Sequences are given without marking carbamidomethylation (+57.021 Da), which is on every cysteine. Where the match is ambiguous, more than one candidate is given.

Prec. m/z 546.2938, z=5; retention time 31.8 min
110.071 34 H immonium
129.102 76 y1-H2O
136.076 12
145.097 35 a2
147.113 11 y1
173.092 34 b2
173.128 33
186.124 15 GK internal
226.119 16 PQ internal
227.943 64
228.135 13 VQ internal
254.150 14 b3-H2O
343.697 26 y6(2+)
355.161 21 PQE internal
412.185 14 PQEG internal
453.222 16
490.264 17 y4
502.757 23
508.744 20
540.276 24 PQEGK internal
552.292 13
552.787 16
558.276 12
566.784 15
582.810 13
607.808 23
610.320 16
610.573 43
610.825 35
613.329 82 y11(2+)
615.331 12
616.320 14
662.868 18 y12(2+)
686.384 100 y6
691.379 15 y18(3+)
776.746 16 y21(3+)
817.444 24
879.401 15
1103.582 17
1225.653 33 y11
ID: ATVQGAQHVFQHVVPQEGKPVTNQK, 90%
Mods: none
Precursor error: +2.7 ppm
Matched intensity: 59%
Measured neutral mass: 2726.433 Da

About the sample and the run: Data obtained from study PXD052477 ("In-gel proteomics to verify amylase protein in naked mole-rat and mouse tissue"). Organisms in this study: Mus musculus and Heterocephalus glaber. Sample conditions: extract: in-gel tryptic digest. Peptides were produced with trypsin as the protease. Precursors were fragmented using HCD; instrument: Orbitrap Exploris 480.